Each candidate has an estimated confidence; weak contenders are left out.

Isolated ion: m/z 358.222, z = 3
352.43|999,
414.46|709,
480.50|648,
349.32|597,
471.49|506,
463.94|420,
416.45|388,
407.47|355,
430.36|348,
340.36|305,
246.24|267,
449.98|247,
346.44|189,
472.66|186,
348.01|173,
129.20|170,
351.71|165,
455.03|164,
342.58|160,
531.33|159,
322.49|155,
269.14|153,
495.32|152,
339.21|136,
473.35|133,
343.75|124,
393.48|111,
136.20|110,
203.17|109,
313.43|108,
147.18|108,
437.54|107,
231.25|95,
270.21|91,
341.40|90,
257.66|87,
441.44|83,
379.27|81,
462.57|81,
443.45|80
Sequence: IKHYTGILK (near certain, 99%)
Modified residues: none
Elemental formula: C51H85N13O12
Share of listed intensity explained: 42%
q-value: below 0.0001
Observed mass: 1071.644 Da
Stretches of unproven order: G6-I7
Marked peaks:
352.43	precursor-H2O³⁺
480.50	y8²⁺
463.94	b8²⁺
416.45	y7²⁺
407.47	b7²⁺
430.36	y4
348.01	y6²⁺
531.33	y5
322.49	b5²⁺
136.20	imm. Y
147.18	y1
379.27	b3

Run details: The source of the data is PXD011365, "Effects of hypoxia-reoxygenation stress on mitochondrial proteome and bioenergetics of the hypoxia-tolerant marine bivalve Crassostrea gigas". Species: Magallana gigas. Sample details: material: gill mitochondria; extract: phosphoprotein-enriched mitochondrial proteins. Proteins were proteolysed with trypsin. Note that fragmentation was by CID. MS2 resolution: low (0.5 m/z tolerance).